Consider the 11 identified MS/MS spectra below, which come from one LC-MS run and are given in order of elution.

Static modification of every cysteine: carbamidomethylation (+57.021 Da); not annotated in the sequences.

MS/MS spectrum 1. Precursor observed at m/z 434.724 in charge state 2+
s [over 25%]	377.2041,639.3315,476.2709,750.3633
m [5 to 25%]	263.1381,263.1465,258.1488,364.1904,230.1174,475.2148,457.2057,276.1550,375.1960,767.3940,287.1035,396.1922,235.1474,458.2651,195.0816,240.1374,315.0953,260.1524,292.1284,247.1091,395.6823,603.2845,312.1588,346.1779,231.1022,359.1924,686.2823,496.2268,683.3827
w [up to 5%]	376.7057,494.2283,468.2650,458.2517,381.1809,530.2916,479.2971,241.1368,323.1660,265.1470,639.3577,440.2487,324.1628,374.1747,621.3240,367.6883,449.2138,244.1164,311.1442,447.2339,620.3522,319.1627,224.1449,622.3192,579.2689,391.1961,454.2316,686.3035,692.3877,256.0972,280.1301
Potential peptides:
#1 TQYVTEK 98%
Theoretical neutral mass: 867.4338 Da
Matched intensity: 58%
Bonds covered: 5 of 6
Assigned peaks: 377.2041 y_3; 639.3315 y_5; 476.2709 y_4; 750.3633 y_6-NH3; 263.1381 internal YV; 258.1488 y_2-H2O; 230.1174 b_2; 475.2148 b_4-NH3; 276.1550 y_2; 375.1960 y_6-H2O^2; 767.3940 y_6; 458.2651 y_4-H2O; 292.1284 internal QY; 359.1924 y_3-H2O; 621.3240 y_5-H2O; 391.1961 internal QYV

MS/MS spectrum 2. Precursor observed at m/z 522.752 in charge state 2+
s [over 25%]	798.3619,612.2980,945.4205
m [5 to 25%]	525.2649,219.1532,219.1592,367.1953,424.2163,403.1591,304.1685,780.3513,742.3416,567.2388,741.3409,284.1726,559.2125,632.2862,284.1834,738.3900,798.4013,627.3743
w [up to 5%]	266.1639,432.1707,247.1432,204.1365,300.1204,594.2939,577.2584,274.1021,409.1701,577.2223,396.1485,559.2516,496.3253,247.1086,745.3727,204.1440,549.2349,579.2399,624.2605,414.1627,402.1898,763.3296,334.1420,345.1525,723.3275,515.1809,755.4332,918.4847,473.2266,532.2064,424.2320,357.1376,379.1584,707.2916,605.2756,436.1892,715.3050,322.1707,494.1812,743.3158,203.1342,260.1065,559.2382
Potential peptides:
#1 VFGESTGYGK 99%
Theoretical neutral mass: 1043.4924 Da
Matched intensity: 61%
Bonds covered: 8 of 9
Assigned peaks: 798.3619 y_8; 612.2980 y_6; 945.4205 y_9; 525.2649 y_5; 219.1532 a_2; 367.1953 y_3; 424.2163 y_4; 304.1685 b_3; 780.3513 y_8-H2O; 741.3409 y_7; 247.1432 b_2; 204.1365 y_2; 594.2939 y_6-H2O; 274.1021 internal GES; 409.1701 internal STGY; 334.1420 internal FGE; 723.3275 y_7-H2O; 473.2266 y_9^2; 379.1584 internal TGYG

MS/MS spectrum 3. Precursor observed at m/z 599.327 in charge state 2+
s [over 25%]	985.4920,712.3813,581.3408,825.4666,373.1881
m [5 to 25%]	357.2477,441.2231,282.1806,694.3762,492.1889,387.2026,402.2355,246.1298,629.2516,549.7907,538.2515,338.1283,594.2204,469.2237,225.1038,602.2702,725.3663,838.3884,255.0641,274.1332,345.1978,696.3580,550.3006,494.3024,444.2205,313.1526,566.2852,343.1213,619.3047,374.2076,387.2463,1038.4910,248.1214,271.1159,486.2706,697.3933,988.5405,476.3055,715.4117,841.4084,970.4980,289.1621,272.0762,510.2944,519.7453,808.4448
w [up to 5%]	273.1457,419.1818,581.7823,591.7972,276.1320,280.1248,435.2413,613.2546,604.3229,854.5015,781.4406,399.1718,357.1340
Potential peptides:
#1 VICIMSHPIK 99%
Theoretical neutral mass: 1196.6410 Da
Matched intensity: 55%
Bonds covered: 7 of 9
Assigned peaks: 985.4920 y_8; 712.3813 y_6; 581.3408 y_5; 825.4666 y_7; 373.1881 b_3; 357.2477 y_3; 694.3762 y_6-H2O; 492.1889 internal CIMS; 387.2026 internal ICI; 549.7907 y_9^2; 469.2237 internal IMSH; 345.1978 a_3; 494.3024 y_4; 486.2706 b_4; 841.4084 b_7; 808.4448 y_7-NH3

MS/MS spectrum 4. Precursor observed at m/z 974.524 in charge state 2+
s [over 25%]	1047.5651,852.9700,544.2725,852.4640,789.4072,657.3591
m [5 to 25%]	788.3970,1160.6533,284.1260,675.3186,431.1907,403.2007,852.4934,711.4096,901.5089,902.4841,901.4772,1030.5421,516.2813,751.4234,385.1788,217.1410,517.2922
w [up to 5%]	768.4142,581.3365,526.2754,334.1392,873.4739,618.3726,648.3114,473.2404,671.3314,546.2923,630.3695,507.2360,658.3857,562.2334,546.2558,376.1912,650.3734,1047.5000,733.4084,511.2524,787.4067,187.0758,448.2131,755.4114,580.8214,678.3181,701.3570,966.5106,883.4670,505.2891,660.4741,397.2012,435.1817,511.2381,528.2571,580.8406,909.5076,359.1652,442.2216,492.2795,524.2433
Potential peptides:
#1 MIPADFLIPAQTQHPIR 99%
Theoretical neutral mass: 1947.0400 Da
Matched intensity: 68%
Bonds covered: 8 of 16
Assigned peaks: 1047.5651 y_9; 852.9700 y_15^2 iso1; 544.2725 internal PADFL; 852.4640 y_15^2; 657.3591 internal PADFLI; 788.3970 b_7; 1160.6533 y_10; 284.1260 internal PAD; 675.3186 b_6; 431.1907 internal PADF; 902.4841 b_8 iso1; 901.4772 b_8; 1030.5421 y_9-NH3; 751.4234 y_6; 217.1410 a_2; 768.4142 y_13^2; 334.1392 internal ADF; 650.3734 y_5; 733.4084 y_6-H2O; 580.8214 y_10^2; 883.4670 b_8-H2O; 505.2891 y_4-NH3; 528.2571 b_5

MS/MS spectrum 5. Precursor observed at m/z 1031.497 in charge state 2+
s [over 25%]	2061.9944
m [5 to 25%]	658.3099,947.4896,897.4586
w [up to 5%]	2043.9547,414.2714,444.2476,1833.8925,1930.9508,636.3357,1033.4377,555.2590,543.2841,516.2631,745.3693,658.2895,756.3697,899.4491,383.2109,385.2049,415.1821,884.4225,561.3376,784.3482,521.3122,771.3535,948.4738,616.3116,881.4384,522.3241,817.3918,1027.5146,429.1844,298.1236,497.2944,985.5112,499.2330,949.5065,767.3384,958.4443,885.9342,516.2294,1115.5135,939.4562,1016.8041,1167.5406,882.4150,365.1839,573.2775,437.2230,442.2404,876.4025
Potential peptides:
#1 MPSISGPNISMPDVDFNLK 90%
Theoretical neutral mass: 2060.9911 Da
Matched intensity: 66%
Bonds covered: 8 of 18
Assigned peaks: 2061.9944 p; 947.4896 y_8; 897.4586 b_9; 1833.8925 y_17; 1930.9508 y_18; 636.3357 y_5; 555.2590 b_6-H2O; 745.3693 y_13^2; 521.3122 y_4; 817.3918 y_15^2; 298.1236 b_3-H2O; 767.3384 b_8-NH3; 1115.5135 b_11; 573.2775 b_6

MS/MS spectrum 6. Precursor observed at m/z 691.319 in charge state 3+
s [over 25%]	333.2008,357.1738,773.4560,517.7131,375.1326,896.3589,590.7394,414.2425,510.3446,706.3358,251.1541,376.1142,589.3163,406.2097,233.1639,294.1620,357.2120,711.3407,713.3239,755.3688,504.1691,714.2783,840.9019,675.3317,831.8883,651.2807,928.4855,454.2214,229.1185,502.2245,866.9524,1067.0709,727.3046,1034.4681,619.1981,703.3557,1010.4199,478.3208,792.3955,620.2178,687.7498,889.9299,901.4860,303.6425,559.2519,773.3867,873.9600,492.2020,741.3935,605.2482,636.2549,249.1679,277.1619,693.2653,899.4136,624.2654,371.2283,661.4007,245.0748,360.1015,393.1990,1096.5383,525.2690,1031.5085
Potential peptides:
#1 YLDQMEDLYEDFHIIK 90%
Theoretical neutral mass: 2070.9608 Da
Matched intensity: 13%
Bonds covered: 5 of 15
Assigned peaks: 510.3446 y_4; 589.3163 y_9^2; 711.3407 y_11^2; 840.9019 y_13^2; 831.8883 y_13-H2O^2; 651.2807 b_5; 502.2245 b_4-H2O; 901.4860 y_7

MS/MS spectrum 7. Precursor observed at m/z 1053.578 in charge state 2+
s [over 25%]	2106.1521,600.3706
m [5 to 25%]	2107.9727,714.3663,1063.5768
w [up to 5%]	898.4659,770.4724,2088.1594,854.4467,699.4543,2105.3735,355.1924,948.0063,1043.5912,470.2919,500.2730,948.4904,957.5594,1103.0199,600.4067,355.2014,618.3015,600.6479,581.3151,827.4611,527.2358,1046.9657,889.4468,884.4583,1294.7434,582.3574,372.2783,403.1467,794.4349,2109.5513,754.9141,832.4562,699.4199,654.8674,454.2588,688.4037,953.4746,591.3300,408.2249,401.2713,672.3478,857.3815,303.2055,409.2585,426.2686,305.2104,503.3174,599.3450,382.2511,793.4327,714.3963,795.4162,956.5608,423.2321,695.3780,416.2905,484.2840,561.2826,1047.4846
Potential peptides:
#1 VLVSAEDVLHSWAVPSLGVK 99%
Theoretical neutral mass: 2105.1521 Da
Matched intensity: 63%
Bonds covered: 11 of 19
Assigned peaks: 2106.1521 p; 600.3706 y_6; 714.3663 b_7; 1063.5768 b_10; 770.4724 y_8; 854.4467 y_16^2; 1043.5912 y_10; 470.2919 b_5; 889.4468 y_17-NH3^2; 582.3574 y_6-H2O; 403.1467 internal SAED; 688.4037 y_13-NH3^2; 303.2055 y_3; 503.3174 y_5; 599.3450 b_6; 793.4327 b_15-H2O^2; 795.4162 b_8-H2O; 956.5608 y_9; 416.2905 y_4

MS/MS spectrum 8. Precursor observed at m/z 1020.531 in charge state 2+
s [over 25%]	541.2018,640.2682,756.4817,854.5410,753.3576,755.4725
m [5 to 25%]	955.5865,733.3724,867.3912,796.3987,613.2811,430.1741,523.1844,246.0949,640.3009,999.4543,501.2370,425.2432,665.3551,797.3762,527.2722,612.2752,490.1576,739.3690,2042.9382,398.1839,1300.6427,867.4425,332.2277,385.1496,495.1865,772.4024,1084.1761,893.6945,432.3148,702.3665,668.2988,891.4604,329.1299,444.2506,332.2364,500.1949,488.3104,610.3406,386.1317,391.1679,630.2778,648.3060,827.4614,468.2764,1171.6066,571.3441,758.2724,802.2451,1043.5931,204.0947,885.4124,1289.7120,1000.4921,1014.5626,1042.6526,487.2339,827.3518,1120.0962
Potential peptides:
#1 [-17.0265]-QWGADVINMTSVPEVVLAK 90%
Theoretical neutral mass: 2039.0398 Da
Matched intensity: 37%
Bonds covered: 6 of 18
Assigned peaks: 541.2018 b_5; 640.2682 b_6; 854.5410 y_8; 753.3576 b_7; 755.4725 y_7; 867.3912 b_8; 430.1741 internal WGAD; 523.1844 b_5-H2O; 612.2752 a_6

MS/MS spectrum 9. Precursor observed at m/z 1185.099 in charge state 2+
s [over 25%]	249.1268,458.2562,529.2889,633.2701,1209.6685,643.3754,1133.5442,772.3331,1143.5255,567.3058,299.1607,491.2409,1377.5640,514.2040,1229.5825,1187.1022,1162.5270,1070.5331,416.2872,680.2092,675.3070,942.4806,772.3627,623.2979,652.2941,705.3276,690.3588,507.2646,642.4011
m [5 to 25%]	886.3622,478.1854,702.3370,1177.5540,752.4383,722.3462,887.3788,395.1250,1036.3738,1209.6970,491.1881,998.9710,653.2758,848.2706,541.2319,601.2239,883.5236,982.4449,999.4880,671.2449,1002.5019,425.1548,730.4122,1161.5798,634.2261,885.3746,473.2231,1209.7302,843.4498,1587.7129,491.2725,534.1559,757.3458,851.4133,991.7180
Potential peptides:
#1 FELTCYALYPEVQIIAPWR 90%
Theoretical neutral mass: 2368.1926 Da
Matched intensity: 25%
Bonds covered: 5 of 18
Assigned peaks: 249.1268 a_2; 458.2562 y_3; 529.2889 y_4; 633.2701 b_5-H2O; 1143.5255 b_9-H2O; 491.2409 b_4; 883.5236 y_7; 885.3746 b_7

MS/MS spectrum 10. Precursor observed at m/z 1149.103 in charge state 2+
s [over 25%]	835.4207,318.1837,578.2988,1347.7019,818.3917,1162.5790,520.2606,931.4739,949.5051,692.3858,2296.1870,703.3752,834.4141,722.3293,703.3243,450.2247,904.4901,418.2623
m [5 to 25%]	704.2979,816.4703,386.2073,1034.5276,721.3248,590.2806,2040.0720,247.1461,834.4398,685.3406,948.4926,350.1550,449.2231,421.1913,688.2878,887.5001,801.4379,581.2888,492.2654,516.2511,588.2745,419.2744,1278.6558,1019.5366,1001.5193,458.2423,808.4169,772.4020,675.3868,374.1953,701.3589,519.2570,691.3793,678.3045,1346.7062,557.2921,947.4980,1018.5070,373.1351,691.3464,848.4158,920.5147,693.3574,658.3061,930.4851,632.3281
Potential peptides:
#1 VFAMSSTLISVQENVLCTAVK 90%
Theoretical neutral mass: 2296.1807 Da
Matched intensity: 25%
Bonds covered: 9 of 20
Assigned peaks: 318.1837 b_3; 578.2988 y_5; 1347.7019 y_12; 904.4901 y_8; 418.2623 y_4; 247.1461 b_2; 350.1550 internal FAM; 449.2231 b_4; 581.2888 y_10^2; 1019.5366 b_10-H2O; 691.3793 y_6

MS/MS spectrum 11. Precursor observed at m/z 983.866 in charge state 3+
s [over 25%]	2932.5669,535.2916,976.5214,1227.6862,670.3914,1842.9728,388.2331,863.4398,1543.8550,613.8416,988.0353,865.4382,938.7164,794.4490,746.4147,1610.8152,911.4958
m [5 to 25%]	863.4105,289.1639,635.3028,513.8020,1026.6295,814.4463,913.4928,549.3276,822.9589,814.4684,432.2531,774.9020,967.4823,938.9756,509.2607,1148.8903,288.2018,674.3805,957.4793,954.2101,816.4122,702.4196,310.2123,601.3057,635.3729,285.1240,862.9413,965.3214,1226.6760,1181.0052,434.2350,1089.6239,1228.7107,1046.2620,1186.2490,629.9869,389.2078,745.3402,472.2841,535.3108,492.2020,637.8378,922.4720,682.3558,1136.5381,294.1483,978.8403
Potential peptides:
#1 AVRPNLYVIAELFTGSELIDNVFVNR 99%
Theoretical neutral mass: 2948.5760 Da
Matched intensity: 40%
Bonds covered: 13 of 25
Assigned peaks: 535.2916 y_4; 976.5214 y_8; 670.3914 b_12^2; 1842.9728 b_17-H2O; 388.2331 y_3; 863.4398 y_7; 613.8416 b_11^2; 794.4490 b_14^2; 1610.8152 y_14; 289.1639 y_2; 513.8020 b_9^2; 1026.6295 b_9; 814.4463 b_7; 549.3276 b_10^2; 822.9589 b_15^2; 601.3057 y_10-NH3^2; 1226.6760 b_11; 1089.6239 y_9; 922.4720 b_17-NH3^2

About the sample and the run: Cleavage enzyme: trypsin. These spectra were measured on timsTOF Pro.